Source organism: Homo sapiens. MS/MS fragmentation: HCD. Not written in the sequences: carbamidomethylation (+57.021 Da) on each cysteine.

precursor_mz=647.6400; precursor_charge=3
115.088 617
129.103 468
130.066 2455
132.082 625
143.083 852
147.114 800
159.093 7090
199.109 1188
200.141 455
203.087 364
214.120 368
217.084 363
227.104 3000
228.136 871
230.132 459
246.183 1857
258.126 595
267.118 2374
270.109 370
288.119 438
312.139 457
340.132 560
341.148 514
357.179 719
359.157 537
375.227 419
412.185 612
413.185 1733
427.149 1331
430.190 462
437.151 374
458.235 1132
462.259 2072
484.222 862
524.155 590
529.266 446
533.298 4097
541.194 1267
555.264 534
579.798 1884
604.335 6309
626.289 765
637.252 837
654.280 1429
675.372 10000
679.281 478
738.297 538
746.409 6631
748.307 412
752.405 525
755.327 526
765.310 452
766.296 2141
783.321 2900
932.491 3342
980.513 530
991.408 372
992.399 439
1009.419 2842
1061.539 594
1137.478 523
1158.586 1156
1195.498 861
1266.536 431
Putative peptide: HCKN[Deamidated]LEPEWAAAASEVK
Match probability: 80%
Not ruled out: HCKNLEPEWAAAASEVK picked at isotope +1 (10%)
Either deamidation, or the instrument picked a heavier isotope.
Precursor neutral mass: 1939.898 Da
Ion assignments (top candidate): 115.088 = int. AA-CO | 129.103 = y1-H2O | 143.083 = int. AA | 147.114 = y1 | 159.093 = Imm-W | 199.109 = int. EP-CO | 214.120 = int. AAA | 217.084 = int. SE | 227.104 = int. EP | 230.132 = int. WA-CO | 246.183 = y2 | 258.126 = int. WA | 270.109 = int. ASE-H2O | 288.119 = int. ASE | 359.157 = int. AASE | 375.227 = y3 | 413.185 = int. PEW | 458.235 = y9-NH3(2+) | 462.259 = y4 | 484.222 = int. PEWA | 533.298 = y5 | 555.264 = int. PEWAA | 579.798 = y11(2+) | 604.335 = y6 | 675.372 = y7 | 746.409 = y8 | 932.491 = y9 | 1061.539 = y10 | 1158.586 = y11